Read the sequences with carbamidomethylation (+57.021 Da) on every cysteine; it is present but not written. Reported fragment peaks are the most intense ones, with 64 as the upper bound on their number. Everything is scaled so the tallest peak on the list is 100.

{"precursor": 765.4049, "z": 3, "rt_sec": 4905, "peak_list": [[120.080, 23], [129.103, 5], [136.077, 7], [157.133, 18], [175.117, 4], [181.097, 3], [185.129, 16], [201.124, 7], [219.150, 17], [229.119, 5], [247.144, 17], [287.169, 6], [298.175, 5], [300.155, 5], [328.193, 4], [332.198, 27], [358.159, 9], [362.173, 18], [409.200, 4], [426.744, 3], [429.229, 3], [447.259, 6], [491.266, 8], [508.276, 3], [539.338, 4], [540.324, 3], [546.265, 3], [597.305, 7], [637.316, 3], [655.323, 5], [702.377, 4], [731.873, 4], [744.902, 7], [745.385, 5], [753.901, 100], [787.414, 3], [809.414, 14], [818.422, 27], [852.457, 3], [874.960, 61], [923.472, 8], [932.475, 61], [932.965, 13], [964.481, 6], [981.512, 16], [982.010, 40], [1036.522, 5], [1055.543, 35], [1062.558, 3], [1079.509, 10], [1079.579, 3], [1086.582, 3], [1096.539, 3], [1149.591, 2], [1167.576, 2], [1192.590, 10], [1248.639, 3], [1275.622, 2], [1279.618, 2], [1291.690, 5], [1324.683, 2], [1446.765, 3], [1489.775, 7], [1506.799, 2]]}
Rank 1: AIFVDLEPTVIDEVRTGTYR (very high, 99%)
Calculated mass: 2293.1954 Da
Error: -1.1 ppm
Precursor neutral mass: 2293.193 Da
Residues the ladder does not order: A1-I2, P8-I11, V14-R15, T16-Y19
Ion assignments: y1 175.117 | y5 597.305 | y7 852.457 | y7++ 426.744 | y8 981.512 | y8++ 491.266 | y9 1096.539 | y13 1506.799 | y13++ 753.901 | y14++ 818.422 | y15++ 874.960 | y16++ 932.475 | y17++ 982.010 | y18++ 1055.543 | b2 185.129 | b3 332.198 | y8-NH3 964.481 | y9-NH3 1079.509 | y10-NH3 1192.590 | y13-NH3 1489.775 | y13-H2O++ 744.902 | y13-NH3++ 745.385 | y14-H2O++ 809.414 | y16-H2O++ 923.472 | a2 157.133 | int. TV 201.124 | int. FV-CO 219.150 | int. DL 229.119 | int. FV 247.144 | int. PTV 298.175 | int. DLE 358.159 | int. FVD 362.173 | imm. F 120.080 | imm. Y 136.077

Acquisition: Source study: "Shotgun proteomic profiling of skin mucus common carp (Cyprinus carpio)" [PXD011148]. Sample species: Cyprinus carpio. The sample: material: skin mucus; treatment: Ichthyophthirius multifiliis exposure by cohabitation; time: 9 days post-exposure; group: exposed 9 days. For digestion, trypsin was used. The data come from TripleTOF 5600.